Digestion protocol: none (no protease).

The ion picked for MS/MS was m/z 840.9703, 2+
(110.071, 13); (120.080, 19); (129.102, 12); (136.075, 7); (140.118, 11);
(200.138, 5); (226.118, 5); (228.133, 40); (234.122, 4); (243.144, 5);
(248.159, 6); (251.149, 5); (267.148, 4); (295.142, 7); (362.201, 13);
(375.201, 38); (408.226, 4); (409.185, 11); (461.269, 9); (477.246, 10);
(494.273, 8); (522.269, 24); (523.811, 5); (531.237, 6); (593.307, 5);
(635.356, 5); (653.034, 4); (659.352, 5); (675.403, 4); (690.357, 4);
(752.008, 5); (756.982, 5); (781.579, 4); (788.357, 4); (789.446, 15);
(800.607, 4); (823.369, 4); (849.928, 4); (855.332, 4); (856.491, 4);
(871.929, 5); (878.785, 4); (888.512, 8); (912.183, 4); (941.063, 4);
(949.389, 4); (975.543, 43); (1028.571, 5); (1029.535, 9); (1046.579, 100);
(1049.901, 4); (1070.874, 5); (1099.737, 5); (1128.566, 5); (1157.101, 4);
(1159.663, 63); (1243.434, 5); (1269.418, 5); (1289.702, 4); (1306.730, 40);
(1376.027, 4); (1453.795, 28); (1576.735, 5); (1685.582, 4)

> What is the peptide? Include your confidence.
1. INFFIASVNTLVNKT (prob. 99%)

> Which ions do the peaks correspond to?
y2 248.159
y3 362.201
y4 461.269
y6 675.403
y7 789.446
y8 888.512
y9 975.543
y10 1046.579
y11 1159.663
y12 1306.730
y13 1453.795
b2 228.133
b3 375.201
b4 522.269
b5 635.356
y10-H2O 1028.571
y12-NH3 1289.702
a2 200.138
a4 494.273
internal NK 243.144
internal FF-CO 267.148
internal FF 295.142
internal FFI 408.226
internal NFF 409.185
imm F 120.080

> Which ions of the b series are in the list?
b2, b3, b4 and b5.